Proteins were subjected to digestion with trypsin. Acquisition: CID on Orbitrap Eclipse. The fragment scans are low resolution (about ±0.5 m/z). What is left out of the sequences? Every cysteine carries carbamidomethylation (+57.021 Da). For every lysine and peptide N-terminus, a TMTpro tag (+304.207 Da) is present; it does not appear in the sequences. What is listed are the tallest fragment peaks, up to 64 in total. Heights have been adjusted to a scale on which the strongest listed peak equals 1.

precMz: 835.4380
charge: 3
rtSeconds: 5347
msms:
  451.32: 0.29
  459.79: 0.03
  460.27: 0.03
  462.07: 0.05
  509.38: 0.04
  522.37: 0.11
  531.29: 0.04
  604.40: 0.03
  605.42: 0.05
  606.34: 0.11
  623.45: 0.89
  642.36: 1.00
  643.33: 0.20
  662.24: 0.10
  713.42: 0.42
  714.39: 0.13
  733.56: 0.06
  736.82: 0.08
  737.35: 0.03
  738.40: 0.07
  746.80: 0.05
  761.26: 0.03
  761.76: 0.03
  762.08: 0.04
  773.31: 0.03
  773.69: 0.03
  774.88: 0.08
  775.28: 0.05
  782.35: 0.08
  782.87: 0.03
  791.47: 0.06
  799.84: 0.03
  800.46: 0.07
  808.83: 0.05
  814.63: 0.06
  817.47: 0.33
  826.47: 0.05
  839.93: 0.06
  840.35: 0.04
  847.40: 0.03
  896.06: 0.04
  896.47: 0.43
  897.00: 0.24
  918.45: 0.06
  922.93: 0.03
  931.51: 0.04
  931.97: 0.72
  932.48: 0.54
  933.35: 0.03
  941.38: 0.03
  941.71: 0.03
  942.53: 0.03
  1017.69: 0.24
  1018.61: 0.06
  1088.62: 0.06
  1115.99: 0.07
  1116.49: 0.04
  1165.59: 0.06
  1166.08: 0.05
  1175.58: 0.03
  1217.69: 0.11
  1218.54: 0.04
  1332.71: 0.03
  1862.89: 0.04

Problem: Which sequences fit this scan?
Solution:
1. TTLLNAVAEDCADLAPDGVVR (confidence 0.99)

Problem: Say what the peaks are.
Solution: {"y6": 642.36, "y7 +A": 713.42, "y8 +L": 826.47, "y9 +D": 941.38, "b4": 733.56, "b5 +N": 847.40, "b6 +A": 918.45, "b7 +V": 1017.69, "b8 +A": 1088.62, "b9 +E": 1217.69, "b10 +D": 1332.71, "b11 2+ +C": 746.80, "b12 2+ +A": 782.35, "b13 2+ +D": 839.93, "b14 2+ +L": 896.47, "b15 +A": 1862.89, "b15 2+": 931.97, "b19 2+": 1115.99, "b20 2+ +V": 1165.59, "b15-H2O 2+": 922.93, "y6 M+1": 643.33, "y7 M+1": 714.39, "b7 M+1": 1018.61, "b9 M+1": 1218.54}

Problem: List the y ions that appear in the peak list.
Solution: y6, y7, y8 and y9.

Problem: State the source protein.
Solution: Uncharacterized protein (KY5_5504, A0A291QFY4), residues 147 to 167.

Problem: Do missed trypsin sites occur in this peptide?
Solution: There are none.